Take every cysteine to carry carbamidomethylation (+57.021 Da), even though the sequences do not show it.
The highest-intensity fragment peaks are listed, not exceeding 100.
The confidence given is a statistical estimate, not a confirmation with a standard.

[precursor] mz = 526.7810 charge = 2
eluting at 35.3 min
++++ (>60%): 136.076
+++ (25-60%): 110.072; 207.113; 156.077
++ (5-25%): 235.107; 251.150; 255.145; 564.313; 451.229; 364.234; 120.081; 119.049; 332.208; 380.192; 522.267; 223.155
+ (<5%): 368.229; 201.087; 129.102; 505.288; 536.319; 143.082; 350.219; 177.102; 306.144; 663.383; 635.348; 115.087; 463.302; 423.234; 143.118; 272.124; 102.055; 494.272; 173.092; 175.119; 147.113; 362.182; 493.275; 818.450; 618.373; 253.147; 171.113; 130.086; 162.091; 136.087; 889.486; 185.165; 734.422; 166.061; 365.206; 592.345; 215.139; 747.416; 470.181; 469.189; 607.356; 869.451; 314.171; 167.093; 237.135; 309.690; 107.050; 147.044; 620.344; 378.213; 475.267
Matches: {"YAAELHLVH": "confident, 99%"}
Modifications: none | Theoretical neutral mass: 1051.5451 Da | Precursor error: +2.2 ppm | Share of listed intensity explained: 78% | Cleavages seen: 8 of 8 | Termini: one end was not made by the enzyme | Order not fixed by the main ion series: none
Matched peaks:
102.055  imm E
110.072  imm H
115.087  int. AA-CO
136.076  imm Y
143.082  int. AA
156.077  y1+
173.092  int. AE-CO
201.087  int. AE
207.113  a2+
223.155  int. LH-CO
235.107  b2+
237.135  y2-H2O+
251.150  int. LH
253.147  y4++
255.145  y2+
272.124  int. AAE
306.144  b3+
309.690  y5++
314.171  int. AEL
350.219  y3-H2O+
362.182  int. ELH-H2O
364.234  int. LHL
365.206  y6-H2O++
368.229  y3+
380.192  int. ELH
451.229  int. AELH
463.302  int. LHLV
493.275  int. ELHL
505.288  y4+
618.373  y5+
747.416  y6+
818.450  y7+
889.486  y8+

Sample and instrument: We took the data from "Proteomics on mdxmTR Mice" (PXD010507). Derived from Mus musculus. The sample: strain: mdxmTR; material: skeletal muscle. Proteolytic enzyme: trypsin. Instrument: Q Exactive.